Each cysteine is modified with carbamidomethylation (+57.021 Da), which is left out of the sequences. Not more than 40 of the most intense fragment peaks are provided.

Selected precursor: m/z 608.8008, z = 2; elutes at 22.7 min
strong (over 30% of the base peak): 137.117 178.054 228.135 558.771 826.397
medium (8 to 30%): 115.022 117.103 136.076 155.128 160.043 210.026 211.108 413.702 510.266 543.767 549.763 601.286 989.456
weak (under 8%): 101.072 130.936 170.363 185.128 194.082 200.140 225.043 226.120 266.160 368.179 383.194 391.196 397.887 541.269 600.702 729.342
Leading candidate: VQYPQSQACK(+8) (prob. 0.99)
PTMs: a heavy SILAC label on K10
Chemical formula: C45[13C]6H81N13[15N]2O17S
Calculated monoisotopic mass: 1215.5798 Da
Mass error: +6.0 ppm
Explained intensity: 49%
Bonds covered: 5 of 9
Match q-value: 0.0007
From protein: Cytoplasmic dynein 1 heavy chain 1 (DYNC1H1, Q14204)
Residues: 625-634
Precursor neutral mass: 1215.587 Da
Stretches of unproven order: V1-Q2, S6-C9
Fragment assignments: imm(Q) (101.072); imm(Y) (136.076); y1-H2O (137.117); y1 (155.128); a2 (200.140); b2-NH3 (211.108); internal PQ (226.120); b2 (228.135); b3 (391.196); y7++ (413.702); y5 (601.286); y6 (729.342); y7 (826.397); y8 (989.456)

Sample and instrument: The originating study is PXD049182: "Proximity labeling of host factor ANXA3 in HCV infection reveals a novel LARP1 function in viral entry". The proteins underwent trypsin digestion. Spectra from Q Exactive, fragmentation method HCD.